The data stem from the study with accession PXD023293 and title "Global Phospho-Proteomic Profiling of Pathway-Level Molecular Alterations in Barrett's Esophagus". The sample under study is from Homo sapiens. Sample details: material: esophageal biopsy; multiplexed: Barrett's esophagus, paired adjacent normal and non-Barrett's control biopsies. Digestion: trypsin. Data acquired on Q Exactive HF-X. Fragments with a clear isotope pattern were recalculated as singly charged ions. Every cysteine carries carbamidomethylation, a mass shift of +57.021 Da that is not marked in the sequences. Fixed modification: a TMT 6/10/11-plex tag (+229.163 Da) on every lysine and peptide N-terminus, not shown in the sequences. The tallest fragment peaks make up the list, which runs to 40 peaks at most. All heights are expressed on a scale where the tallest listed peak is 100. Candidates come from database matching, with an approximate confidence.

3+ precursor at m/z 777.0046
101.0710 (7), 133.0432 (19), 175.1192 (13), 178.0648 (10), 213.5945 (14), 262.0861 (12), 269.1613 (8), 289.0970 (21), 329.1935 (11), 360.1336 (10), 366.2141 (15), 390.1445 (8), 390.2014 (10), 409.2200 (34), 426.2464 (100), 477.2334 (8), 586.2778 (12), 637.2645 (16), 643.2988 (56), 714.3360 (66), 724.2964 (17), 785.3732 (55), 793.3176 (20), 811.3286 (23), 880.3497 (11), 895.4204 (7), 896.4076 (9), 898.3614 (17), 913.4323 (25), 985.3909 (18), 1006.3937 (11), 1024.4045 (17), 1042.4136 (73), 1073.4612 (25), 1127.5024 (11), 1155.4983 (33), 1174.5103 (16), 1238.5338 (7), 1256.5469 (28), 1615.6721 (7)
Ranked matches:
1. CSCSSSSGLTCQAAGCPPGR: almost certain
Mods: only the fixed ones
Chemical formula: C86[13C]4H150N29[15N]O34S4
Precursor error: +0.1 ppm
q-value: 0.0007
From protein: IgGFc-binding protein (FCGBP, Q9Y6R7)
Location: 5198-5217
Measured neutral mass: 2327.992 Da
Residues the ladder does not order: P18-G19
Annotated peaks: immonium Q 101.0710 | immonium C(cam) 133.0432 | y1 175.1192 | int. TC 262.0861 | int. CQ 289.0970 | y3 329.1935 | int. CQA 360.1336 | int. TCQ 390.1445 | b1 390.2014 | y4-NH3 409.2200 | y4 426.2464 | b2 477.2334 | y5 586.2778 | b3 637.2645 | y6 643.2988 | y7 714.3360 | b4 724.2964 | y8 785.3732 | b5-H2O 793.3176 | b5 811.3286 | b6-H2O 880.3497 | y9-NH3 896.4076 | b6 898.3614 | y9 913.4323 | b7 985.3909 | b8-H2O 1024.4045 | b8 1042.4136 | y10 1073.4612 | a9 1127.5024 | b9 1155.4983 | y11 1174.5103 | b10-H2O 1238.5338 | b10 1256.5469 | b13 1615.6721